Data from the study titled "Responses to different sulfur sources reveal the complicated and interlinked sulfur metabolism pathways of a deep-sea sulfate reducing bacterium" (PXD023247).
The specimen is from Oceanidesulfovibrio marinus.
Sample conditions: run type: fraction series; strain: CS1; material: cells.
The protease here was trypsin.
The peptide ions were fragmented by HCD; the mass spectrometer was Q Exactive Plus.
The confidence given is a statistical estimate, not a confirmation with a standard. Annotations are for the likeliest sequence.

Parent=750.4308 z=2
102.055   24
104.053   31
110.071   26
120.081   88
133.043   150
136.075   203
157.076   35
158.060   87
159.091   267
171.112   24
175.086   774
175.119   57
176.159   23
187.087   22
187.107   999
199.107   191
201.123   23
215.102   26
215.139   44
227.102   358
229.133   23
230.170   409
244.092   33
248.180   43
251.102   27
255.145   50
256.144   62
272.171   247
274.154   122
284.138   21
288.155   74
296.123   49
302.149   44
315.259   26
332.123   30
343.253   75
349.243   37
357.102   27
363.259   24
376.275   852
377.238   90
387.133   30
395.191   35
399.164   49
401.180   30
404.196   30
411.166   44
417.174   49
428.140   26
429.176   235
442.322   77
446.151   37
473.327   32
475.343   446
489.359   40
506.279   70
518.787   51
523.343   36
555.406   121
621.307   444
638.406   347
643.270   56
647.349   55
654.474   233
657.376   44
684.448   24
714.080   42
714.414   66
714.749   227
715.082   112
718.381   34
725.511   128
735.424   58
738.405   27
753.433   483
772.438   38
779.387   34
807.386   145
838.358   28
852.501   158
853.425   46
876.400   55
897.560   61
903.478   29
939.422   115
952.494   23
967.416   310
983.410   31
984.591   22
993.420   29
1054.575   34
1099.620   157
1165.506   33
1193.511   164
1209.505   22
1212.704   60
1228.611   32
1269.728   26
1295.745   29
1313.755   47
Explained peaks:
187.107,y2 +PA
288.155,y3 +T
343.253,b1 +[TMT6plex]-L
442.322,b2 +V
555.406,b3 +L
654.474,b4 +V
725.511,b5 +A
897.560,b7 +GD
984.591,b8 +S
1099.620,b9 +D
1212.704,b10 +L
1313.755,b11 +T
1295.745,b11-H2O
315.259,a1
230.170,tag ion
Matches:
- [TMT6plex]-LVLVAGDSDLTPA, probability 0.99
Modifications: a TMT 6/10/11-plex tag on the N-terminus
Elemental formula: C64[13C]4H115N14[15N]O22
Matched intensity: 22%
Taxon: Oceanidesulfovibrio marinus
Observed mass: 1498.847 Da
Peptide ends: one end was not made by the enzyme